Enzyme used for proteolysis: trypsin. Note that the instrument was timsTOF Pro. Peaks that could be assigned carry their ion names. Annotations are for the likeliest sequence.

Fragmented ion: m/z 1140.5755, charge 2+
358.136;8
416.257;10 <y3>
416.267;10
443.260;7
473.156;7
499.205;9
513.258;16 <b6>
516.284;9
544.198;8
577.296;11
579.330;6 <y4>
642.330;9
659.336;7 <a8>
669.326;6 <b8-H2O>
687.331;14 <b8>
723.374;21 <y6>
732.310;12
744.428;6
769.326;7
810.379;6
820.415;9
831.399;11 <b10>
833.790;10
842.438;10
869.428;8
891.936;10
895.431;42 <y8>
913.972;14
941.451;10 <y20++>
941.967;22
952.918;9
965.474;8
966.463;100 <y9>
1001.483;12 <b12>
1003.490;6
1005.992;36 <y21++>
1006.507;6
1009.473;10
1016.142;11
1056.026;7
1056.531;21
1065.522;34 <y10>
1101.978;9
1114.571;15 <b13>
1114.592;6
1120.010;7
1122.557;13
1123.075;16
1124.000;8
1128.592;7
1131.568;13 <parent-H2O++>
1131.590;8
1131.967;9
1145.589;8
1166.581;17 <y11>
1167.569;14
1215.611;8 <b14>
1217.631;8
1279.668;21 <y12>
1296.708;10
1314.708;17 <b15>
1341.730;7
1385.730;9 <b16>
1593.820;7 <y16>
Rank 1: AVVEGGSSGSGLLTVAGDGSYQLR (firm, 99%)
Calculated mass: 2279.1394 Da
Error: -1.3 ppm
Cleavages seen: 13 of 23
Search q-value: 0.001
Residues the ladder does not order: A1-V3, G9-S10, G11-L12, G17-D18, G19-S20, Q22-R24